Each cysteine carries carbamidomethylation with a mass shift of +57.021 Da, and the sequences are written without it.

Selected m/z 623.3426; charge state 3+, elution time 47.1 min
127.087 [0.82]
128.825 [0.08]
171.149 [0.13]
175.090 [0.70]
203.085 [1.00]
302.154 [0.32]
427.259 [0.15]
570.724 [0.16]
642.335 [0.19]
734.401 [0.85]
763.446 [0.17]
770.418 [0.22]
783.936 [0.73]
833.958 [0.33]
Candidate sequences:
  AMVVDIVQELKQQNPR | 90%
Modified residues: none | Formula: C80H138N24O25S | Monoisotopic mass: 1866.9986 Da | Mass error: +4.0 ppm | Matched intensity: 67% | Backbone bonds with an ion: 4 of 15 | Precursor neutral mass: 1867.006 Da | Residues whose order the peaks leave open: A1-M2, D5-K11, Q12-R16
Identified fragments: {"175.090": "a2", "203.085": "b2", "302.154": "b3", "427.259": "int VVDI", "642.335": "y5", "734.401": "y12++", "783.936": "y13++"}

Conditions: The sample is from Homo sapiens. Fragmentation mode: HCD.